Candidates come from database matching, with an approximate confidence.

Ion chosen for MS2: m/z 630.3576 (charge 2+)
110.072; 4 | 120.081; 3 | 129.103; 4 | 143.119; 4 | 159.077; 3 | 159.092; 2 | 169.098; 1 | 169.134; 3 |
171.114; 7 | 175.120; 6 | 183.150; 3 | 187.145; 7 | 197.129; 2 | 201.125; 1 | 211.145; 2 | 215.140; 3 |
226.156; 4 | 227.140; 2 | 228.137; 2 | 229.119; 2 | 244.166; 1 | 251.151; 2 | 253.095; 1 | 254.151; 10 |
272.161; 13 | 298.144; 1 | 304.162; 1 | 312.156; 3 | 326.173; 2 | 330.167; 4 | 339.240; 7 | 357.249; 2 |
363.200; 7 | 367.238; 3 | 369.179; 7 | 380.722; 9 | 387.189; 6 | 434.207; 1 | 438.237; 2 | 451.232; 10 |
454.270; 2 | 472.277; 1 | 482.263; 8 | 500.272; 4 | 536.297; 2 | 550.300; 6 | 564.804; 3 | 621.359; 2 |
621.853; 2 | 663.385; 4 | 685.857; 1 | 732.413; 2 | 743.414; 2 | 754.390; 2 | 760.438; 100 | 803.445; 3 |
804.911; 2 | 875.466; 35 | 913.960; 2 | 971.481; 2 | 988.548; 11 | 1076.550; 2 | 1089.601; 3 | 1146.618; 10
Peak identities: y1 175.12 | y2 304.16 | y3 451.23 | y4 550.30 | y5 663.39 | y6 760.44 | y6^2 380.72 | y7 875.47 | y7^2 438.24 | y8 988.55 | y9 1089.60 | y10 1146.62 | b2 171.11 | b3 272.16 | b5 500.27 | y3-NH3 434.21 | y6-NH3 743.41 | y9-H2O^2 536.30 | y10-H2O^2 564.80 | b3-H2O 254.15 | b4-H2O 367.24 | b5-H2O 482.26 | a2 143.12 | a3 244.17 | a5 472.28 | int(GT) 159.08 | int(PL-CO) 183.15 | int(TL-CO) 187.15 | int(TL-H2O) 197.13 | int(LD-CO) 201.13 | int(PL) 211.15 | int(TL) 215.14 | int(LD) 229.12 | int(TLD-H2O) 312.16 | int(LDP) 326.17 | int(TLD) 330.17 | int(GTLD) 387.19 | imm F 120.08
Best hit: LGTLDPLVFER (prob. 99%)
Precursor mass error: +6.7 ppm
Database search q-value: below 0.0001
Protein match: Hemolysin-type calcium-binding repeat protein (DVU_1012, Q72DB7)
Measured neutral mass: 1258.701 Da
Residues the ladder does not order: none

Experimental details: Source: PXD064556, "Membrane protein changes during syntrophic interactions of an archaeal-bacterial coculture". Species listed for the study: Nitratidesulfovibrio vulgaris str. Hildenborough and Methanococcus maripaludis S2. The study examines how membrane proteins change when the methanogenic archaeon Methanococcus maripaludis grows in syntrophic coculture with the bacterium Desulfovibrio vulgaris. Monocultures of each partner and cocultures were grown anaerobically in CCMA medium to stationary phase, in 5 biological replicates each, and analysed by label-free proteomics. The protease used was trypsin. Instrument used: Orbitrap Exploris 480. Fragmentation used: HCD.